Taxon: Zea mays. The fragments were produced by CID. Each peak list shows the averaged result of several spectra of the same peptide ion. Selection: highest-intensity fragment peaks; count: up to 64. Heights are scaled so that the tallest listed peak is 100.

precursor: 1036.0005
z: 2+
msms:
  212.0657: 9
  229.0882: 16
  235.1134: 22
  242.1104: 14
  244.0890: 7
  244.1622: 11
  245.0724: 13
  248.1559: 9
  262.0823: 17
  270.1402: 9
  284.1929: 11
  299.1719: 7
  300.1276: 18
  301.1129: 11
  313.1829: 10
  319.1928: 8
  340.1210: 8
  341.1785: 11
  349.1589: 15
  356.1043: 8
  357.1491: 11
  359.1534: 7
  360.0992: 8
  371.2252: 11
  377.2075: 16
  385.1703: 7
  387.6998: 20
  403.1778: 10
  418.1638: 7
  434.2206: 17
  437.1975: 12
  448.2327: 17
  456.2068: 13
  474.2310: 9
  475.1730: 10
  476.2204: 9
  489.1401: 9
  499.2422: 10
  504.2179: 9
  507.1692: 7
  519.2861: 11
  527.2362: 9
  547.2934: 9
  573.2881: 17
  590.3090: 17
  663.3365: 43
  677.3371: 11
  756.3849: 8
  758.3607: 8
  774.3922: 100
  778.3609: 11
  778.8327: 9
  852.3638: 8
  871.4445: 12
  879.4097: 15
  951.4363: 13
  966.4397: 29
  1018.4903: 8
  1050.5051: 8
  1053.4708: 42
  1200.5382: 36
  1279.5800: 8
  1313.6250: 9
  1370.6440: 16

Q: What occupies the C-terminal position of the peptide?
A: Arginine [R].

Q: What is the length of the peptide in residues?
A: 21 residues long.

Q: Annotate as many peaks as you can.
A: 377.2075: y3; 519.2861: y5; 663.3365: y7; 778.3609: y8; 879.4097: y9; 966.4397: y10; 1053.4708: y11; 527.2362: y11²⁺; 1200.5382: y12; 1313.6250: y13; 1370.6440: y14; 284.1929: b3; 371.2252: b4; 573.2881: b6; 758.3607: b8; 871.4445: b9; 299.1719: internal-QGL; 301.1129: internal-DQG; 403.1778: internal-LSSD

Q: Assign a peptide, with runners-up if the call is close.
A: GLLSSDQGLFSSTDGSAATTR
Est. probability: 99%

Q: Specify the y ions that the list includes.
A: y3, y5, y7, y8, y9, y10, y11, y12, y13 and y14.

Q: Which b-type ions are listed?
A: b3, b4, b6, b8 and b9.

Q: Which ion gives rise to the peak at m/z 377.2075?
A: The ion at m/z 377.2075 is y3, corresponding to the last 3 residues (TTR), charge 1+.